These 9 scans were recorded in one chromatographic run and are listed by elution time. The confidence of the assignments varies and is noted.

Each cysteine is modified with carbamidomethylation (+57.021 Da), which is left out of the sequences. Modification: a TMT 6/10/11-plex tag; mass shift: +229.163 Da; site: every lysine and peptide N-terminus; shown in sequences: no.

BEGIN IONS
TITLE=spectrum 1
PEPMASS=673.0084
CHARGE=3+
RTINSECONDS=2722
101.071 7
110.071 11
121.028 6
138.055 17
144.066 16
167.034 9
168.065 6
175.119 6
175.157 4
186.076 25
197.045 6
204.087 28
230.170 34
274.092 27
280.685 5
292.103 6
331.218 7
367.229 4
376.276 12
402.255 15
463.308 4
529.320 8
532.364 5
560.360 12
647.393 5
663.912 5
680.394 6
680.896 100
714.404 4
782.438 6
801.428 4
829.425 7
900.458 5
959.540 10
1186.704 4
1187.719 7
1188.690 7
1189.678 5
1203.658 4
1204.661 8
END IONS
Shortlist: unassigned
Precursor neutral mass: 2016.003 Da

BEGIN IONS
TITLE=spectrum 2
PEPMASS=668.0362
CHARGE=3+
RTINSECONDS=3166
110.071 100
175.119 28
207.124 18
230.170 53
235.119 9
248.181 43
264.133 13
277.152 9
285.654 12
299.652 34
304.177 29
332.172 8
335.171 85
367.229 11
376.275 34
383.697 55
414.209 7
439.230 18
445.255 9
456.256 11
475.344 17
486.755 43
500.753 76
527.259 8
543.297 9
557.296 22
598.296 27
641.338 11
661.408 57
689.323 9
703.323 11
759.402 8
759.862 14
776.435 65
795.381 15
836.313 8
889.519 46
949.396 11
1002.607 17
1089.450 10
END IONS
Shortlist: unidentified
Precursor neutral mass: 2001.087 Da

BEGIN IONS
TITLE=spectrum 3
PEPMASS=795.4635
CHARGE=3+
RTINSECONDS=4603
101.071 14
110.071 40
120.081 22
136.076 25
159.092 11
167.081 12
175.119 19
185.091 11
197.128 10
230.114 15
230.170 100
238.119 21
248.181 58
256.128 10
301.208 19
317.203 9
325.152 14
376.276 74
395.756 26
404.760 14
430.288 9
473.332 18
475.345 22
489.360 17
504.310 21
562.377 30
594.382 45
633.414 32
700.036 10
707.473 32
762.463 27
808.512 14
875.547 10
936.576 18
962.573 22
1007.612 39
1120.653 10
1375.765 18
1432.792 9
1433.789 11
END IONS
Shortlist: unknown
Precursor neutral mass: 2383.369 Da

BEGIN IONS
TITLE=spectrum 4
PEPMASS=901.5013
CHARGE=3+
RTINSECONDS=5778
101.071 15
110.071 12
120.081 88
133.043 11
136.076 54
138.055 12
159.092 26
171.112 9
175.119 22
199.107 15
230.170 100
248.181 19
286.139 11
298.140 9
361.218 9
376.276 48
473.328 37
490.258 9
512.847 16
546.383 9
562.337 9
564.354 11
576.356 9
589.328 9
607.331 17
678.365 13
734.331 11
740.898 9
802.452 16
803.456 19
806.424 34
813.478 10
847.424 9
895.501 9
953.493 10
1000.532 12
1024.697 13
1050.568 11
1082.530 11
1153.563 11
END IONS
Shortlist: unknown
Precursor neutral mass: 2701.482 Da

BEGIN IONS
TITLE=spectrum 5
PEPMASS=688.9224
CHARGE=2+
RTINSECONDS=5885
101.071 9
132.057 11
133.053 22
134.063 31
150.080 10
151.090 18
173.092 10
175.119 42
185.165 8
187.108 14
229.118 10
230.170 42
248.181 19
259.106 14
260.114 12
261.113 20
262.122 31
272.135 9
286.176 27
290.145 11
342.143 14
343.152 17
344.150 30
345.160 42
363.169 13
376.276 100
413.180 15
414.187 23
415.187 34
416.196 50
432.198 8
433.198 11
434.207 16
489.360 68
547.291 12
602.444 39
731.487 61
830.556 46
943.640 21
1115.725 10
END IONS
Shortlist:
  STEVEILK: 75%
Precursor neutral mass: 1375.830 Da
Ions assigned: 376.276 = y1, 489.360 = y2, 602.444 = y3, 731.487 = y4, 830.556 = y5, 547.291 = b3, 230.170 = whole tag

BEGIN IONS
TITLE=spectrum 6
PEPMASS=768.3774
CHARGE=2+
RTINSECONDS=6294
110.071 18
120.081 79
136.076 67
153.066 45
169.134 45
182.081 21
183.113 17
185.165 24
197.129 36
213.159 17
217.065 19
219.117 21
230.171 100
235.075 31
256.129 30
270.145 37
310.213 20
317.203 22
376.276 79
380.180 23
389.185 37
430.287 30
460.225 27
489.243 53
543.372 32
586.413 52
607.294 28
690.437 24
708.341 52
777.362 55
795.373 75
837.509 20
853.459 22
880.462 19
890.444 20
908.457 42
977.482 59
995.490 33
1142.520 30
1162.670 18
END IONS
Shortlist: unidentified
Precursor neutral mass: 1534.740 Da

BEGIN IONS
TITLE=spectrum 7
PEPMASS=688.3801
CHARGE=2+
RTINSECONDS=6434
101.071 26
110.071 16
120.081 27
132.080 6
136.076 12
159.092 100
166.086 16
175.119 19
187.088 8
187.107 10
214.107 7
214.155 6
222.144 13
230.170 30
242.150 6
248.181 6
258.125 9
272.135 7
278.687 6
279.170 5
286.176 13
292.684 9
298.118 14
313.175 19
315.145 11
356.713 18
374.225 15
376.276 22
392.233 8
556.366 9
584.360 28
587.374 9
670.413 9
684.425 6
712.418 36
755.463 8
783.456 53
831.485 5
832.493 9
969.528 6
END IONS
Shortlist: not identified
Precursor neutral mass: 1374.746 Da

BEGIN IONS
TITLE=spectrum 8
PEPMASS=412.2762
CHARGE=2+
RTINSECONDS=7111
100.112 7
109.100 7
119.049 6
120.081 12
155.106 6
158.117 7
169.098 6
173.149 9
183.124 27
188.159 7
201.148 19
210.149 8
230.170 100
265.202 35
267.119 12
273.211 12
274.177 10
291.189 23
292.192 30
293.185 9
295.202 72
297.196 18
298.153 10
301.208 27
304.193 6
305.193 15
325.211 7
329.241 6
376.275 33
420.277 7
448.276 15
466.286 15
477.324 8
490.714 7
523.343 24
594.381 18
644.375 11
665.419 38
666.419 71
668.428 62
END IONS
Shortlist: unknown
Precursor neutral mass: 822.538 Da

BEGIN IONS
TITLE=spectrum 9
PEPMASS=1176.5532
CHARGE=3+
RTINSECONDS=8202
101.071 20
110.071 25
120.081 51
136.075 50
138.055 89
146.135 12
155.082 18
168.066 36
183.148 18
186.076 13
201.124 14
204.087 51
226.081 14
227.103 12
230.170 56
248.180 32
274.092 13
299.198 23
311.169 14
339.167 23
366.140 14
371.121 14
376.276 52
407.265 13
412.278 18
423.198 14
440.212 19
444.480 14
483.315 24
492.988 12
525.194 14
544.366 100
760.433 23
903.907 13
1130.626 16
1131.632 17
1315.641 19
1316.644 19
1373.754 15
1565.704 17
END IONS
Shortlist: unknown
Precursor neutral mass: 3526.638 Da

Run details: Sample from Canis lupus. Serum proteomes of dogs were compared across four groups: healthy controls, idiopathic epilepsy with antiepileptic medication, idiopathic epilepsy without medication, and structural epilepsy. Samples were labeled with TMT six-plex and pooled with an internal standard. Sample details: material: serum. Digested with trypsin. The measurements were made on Q Exactive.